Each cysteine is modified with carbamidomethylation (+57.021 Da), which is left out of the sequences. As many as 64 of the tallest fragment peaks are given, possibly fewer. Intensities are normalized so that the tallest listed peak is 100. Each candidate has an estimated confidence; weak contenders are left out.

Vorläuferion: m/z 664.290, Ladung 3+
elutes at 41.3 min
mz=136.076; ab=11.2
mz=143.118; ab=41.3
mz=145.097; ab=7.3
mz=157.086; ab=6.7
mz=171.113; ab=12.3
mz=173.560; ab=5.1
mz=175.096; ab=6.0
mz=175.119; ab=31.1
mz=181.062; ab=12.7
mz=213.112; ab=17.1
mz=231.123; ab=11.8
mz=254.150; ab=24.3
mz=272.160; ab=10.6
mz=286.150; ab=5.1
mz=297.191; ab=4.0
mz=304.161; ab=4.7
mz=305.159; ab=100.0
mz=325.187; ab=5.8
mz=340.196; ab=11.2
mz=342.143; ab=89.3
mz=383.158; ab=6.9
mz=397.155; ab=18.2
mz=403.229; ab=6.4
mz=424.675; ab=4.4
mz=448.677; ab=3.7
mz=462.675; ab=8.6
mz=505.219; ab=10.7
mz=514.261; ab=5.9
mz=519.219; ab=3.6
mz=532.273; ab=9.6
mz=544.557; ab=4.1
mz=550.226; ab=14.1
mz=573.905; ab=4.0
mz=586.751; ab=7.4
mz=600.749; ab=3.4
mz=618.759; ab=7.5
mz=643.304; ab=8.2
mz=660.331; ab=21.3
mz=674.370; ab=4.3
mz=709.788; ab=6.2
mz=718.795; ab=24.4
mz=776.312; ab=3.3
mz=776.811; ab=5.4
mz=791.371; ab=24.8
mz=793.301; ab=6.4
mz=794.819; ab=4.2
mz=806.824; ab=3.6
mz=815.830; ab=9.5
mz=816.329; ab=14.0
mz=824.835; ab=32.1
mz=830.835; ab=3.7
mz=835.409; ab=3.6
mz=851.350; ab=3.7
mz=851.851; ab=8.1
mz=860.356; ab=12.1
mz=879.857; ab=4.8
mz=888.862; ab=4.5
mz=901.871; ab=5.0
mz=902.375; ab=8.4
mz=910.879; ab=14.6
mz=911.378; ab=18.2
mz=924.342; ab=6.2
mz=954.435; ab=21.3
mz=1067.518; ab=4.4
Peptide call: GLTAPDAEMLYMQEVER with a calcium ion in place of two protons (+37.947 Da) (unlocalised), probability 0.90
Precursor neutral mass: 1989.848 Da
Peak assignments: y1 at 175.119, y2 at 304.161, y3 at 403.229, y4 at 532.273, y5 at 660.331, y6 at 791.371, y7 at 954.435, y8 at 1067.518, y11(2+) at 718.795, y12(2+) at 776.312, y13(2+) at 824.835, y14(2+) at 860.356, y14(3+) at 573.905, y15(2+) at 910.879, b2 at 171.113, b3 at 272.160, b8 at 793.301, b9 at 924.342, y2-H2O at 286.150, y4-H2O at 514.261, y5-NH3 at 643.304, y11-H2O(2+) at 709.788, y13-H2O(2+) at 815.830, y13-NH3(2+) at 816.329, y14-H2O(2+) at 851.350, y15-H2O(2+) at 901.871, b3-H2O at 254.150, b4-H2O at 325.187, a2 at 143.118, imm. Y at 136.076, y12(2+) iso1 at 776.811, y15-H2O(2+) iso1 at 902.375, y15(2+) iso1 at 911.378

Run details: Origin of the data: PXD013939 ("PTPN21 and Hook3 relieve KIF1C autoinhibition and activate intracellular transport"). Taxonomy: Homo sapiens. The sample: material: purified recombinant KIF1C-GFP with PTPN21 FERM domain; treatment: PTPN21 FERM domain; salt: 150 mM NaCl. The proteins had been digested by trypsin. For these measurements the instrument was Orbitrap Fusion.